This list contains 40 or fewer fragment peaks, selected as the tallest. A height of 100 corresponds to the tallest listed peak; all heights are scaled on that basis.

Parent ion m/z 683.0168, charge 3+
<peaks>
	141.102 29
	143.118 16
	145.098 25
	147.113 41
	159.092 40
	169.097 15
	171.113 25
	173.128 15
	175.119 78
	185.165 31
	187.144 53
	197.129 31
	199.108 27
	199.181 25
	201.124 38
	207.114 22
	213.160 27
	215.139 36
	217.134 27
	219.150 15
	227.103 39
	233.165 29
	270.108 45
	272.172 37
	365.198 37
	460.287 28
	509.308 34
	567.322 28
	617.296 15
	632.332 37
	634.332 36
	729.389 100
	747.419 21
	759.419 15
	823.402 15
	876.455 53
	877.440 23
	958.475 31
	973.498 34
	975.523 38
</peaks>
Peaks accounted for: {"175.12": "y1 +R", "460.29": "y4 +ATL", "632.33": "y6 +GD", "729.39": "y7 +P", "365.20": "y7²⁺", "876.46": "y8 +F", "975.52": "y9 +V", "973.50": "y18²⁺", "270.11": "internal-PGD"}
Top hit: TSNAVEEDLIVFPGDATLR
Match confidence: high, 90%
Mods: none; Formula: C89H143N23O32; Calculated monoisotopic mass: 2046.0269 Da; Share of listed intensity explained: 34%; Bond coverage: 7 of 18; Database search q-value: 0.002; Protein match: Pru domain-containing protein (PANT1444_LOCUS17687, A0A7S0NBG7); Protein positions: 79-97; Measured neutral mass: 2046.029 Da

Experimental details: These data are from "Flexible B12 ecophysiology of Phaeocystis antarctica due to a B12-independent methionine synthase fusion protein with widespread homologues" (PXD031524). The biological material was derived from Phaeocystis antarctica. Proteins were proteolysed with trypsin. The measurements were made on Q Exactive.